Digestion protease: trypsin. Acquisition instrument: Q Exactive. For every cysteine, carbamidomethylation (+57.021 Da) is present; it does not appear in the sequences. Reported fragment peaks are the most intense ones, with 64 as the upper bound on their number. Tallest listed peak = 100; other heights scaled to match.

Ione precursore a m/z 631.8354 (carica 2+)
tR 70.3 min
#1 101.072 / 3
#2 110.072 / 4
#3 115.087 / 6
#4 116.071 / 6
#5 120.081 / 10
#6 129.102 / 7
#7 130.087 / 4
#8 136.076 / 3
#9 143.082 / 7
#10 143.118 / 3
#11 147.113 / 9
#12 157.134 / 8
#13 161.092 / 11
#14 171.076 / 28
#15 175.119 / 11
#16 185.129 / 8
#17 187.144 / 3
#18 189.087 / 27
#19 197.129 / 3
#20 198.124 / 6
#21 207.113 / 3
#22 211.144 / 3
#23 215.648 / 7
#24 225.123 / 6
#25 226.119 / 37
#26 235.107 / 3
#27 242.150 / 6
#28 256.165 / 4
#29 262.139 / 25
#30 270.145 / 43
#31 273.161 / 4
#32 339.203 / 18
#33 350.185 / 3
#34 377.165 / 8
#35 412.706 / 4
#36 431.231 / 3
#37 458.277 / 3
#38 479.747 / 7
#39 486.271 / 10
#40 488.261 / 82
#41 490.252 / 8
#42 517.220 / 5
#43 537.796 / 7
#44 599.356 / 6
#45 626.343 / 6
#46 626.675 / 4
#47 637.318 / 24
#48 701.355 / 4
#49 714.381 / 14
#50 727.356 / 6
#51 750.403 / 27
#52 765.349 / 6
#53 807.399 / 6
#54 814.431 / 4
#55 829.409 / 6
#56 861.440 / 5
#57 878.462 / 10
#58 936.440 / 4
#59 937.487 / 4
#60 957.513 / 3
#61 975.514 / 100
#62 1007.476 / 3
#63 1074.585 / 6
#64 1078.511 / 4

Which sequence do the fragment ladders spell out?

Converting the precursor at m/z 631.8354 (2+) to neutral mass gives 1261.656 Da.

From the C-terminus, the y series, with water plus one proton (19.018) as its origin:
y1 147.113: +128.095 = K
y2 262.139: +115.026 = D
y3 377.165: +115.026 = D
y4 490.252: +113.087 = L/I
y5 637.318: +147.066 = F
y6 750.403: +113.085 = L/I
y7 878.462: +128.059 = Q
y8 975.514: +97.052 = P
y9 1074.585: +99.071 = V
The whole peptide (MH+) lies 188.08 above the last y ion, matching a gap consistent with G + M, or S + T

Combined: [188.08]VPQLFLDDK. These steps give only the mass of each gap. L is written for L/I.

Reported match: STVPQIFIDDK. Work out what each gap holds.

188.08: ST, 188.080 by calculation
Peptide mass: 1261.655 Da (calculated).

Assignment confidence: 99%
Annotated peaks: y1 +K = 147.11, y2 +D = 262.14, y3 +D = 377.17, y4 +I = 490.25, y5 +F = 637.32, y6 +I = 750.40, y7 +Q = 878.46, y8 +P = 975.51, y8++ = 488.26, y9 +V = 1074.59, y9++ = 537.80, b2 +ST = 189.09, y1-H2O = 129.10, y1-NH3 = 130.09, y7-NH3 = 861.44, y8-H2O = 957.51, y8-NH3++ = 479.75, b2-H2O = 171.08, b3-H2O = 270.15, a2 = 161.09, int VP = 197.13, int PQ-CO = 198.12, int PQ = 226.12, int QI = 242.15, int PQI = 339.20, int PQIF = 486.27, int PQIFI = 599.36, int PQIFID = 714.38, imm Q = 101.07, imm F = 120.08